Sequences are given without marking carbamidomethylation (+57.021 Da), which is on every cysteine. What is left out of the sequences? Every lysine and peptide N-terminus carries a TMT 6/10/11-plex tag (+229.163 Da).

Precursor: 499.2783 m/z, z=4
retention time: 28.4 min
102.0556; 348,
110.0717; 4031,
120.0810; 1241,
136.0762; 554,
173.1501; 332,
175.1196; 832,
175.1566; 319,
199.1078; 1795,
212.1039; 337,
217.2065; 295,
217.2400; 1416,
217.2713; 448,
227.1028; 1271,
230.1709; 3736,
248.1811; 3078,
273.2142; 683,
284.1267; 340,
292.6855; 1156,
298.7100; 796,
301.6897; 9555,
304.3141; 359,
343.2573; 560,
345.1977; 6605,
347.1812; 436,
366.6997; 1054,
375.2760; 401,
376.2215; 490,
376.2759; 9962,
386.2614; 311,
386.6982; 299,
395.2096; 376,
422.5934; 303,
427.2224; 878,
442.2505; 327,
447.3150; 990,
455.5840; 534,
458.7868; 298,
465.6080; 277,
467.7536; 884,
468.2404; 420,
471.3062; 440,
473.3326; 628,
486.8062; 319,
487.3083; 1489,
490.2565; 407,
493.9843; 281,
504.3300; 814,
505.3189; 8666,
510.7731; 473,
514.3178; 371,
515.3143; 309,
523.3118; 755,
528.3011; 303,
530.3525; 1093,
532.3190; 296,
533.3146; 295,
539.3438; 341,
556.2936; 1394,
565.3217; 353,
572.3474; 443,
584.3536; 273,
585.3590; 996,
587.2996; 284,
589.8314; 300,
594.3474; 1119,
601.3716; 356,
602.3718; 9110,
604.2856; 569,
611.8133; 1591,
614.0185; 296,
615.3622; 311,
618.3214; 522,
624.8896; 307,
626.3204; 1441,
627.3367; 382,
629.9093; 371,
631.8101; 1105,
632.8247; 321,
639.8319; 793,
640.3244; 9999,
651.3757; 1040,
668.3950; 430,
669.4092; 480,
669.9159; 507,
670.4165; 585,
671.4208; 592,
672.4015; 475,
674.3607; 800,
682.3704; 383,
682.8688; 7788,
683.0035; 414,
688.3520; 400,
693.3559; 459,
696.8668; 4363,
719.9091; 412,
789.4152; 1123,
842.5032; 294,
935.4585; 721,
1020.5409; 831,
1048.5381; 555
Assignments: 376.2759 is y1 +K, 505.3189 is y2 +E, 602.3718 is y3 +P, 301.6897 is y3^2, 651.3757 is y9^2, 719.9091 is y10^2 +H, 345.1977 is b1 +D, 442.2505 is b2 +P, 556.2936 is b3 +N, 693.3559 is b4 +H, 347.1812 is b4^2, 611.8133 is b8^2, 640.3244 is b9^2 +G, 427.2224 is b9^3, 696.8668 is b10^2 +L, 487.3083 is y2-18, 292.6855 is y3-18^2, 490.2565 is b6-17^2, 631.8101 is b9-17^2, 688.3520 is b10-17^2, 528.3011 is a3, 199.1078 is int PE-28, 212.1039 is int PN, 227.1028 is int PE, 284.1267 is int PEG, 102.0556 is E immonium, 110.0717 is H immonium, 120.0810 is F immonium, 230.1709 is tag ion
Leading candidate: DPNHFRPEGLPEK
Reliability: 99%
PTMs: only the fixed ones
Theoretical neutral mass: 1993.0787 Da
Mass error: +2.7 ppm
Backbone bonds with an ion: 9 of 12
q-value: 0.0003
Observed mass: 1993.084 Da
Residues whose order the peaks leave open: F5-E8

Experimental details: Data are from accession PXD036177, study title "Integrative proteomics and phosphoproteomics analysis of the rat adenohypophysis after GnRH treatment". The specimen is from Rattus norvegicus. Conditions of this sample: material: adenohypophysis; multiplexed conditions: negative control and GnRH (gonadorelin) treated. Protease for the digest: trypsin. Instrument used: Q Exactive HF. Fragmentation used: HCD.